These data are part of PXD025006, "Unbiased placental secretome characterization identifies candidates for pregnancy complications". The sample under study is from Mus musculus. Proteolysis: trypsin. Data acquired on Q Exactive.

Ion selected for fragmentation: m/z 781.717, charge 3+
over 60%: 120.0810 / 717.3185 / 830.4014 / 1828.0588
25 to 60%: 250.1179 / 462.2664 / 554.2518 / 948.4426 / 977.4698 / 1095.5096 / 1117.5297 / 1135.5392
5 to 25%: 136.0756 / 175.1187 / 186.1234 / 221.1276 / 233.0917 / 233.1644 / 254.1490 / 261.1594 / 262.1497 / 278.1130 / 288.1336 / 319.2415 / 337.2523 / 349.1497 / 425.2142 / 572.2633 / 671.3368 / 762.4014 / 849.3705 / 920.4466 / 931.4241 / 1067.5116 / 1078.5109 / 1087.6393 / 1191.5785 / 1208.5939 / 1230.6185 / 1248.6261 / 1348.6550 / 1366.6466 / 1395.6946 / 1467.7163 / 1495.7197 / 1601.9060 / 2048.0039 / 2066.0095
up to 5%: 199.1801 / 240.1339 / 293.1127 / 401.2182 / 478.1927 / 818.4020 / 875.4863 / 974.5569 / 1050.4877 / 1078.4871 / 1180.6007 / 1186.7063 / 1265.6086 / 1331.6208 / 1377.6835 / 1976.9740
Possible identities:
#1 NYAEAKD(+57.02)VFLGTFLYEYSR 40%
#2 NYAEAK(+57.02)DVFLGTFLYEYSR 35%
#3 another sequence or form 25%
Peak labels for the first candidate:
- y1, 175.12
- y2, 262.15
- y3, 425.21
- y4, 554.25
- y5, 717.32
- y6, 830.40
- y7, 977.47
- y8, 1078.51
- y9, 1135.54
- y10, 1248.63
- y11, 1395.69
- y17, 2066.01
- b2, 278.11
- b3, 349.15
- b4, 478.19
- b7, 849.37
- b8, 948.44
- b9, 1095.51
- b10, 1208.59
- b11, 1265.61
- b12, 1366.65
- y9-H2O, 1117.53
- y10-H2O, 1230.62
- y11-H2O, 1377.68
- y16-H2O, 1976.97
- y17-H2O, 2048.00
- b8-NH3, 931.42
- b9-NH3, 1078.49
- b10-NH3, 1191.58
- b12-H2O, 1348.66
- b13-H2O, 1495.72
- a2, 250.12
- a8, 920.45
- a9, 1067.51
- a10, 1180.60
- internal FL-CO, 233.16
- internal FL, 261.16
- internal YE, 293.11
- imm F, 120.08
- imm Y, 136.08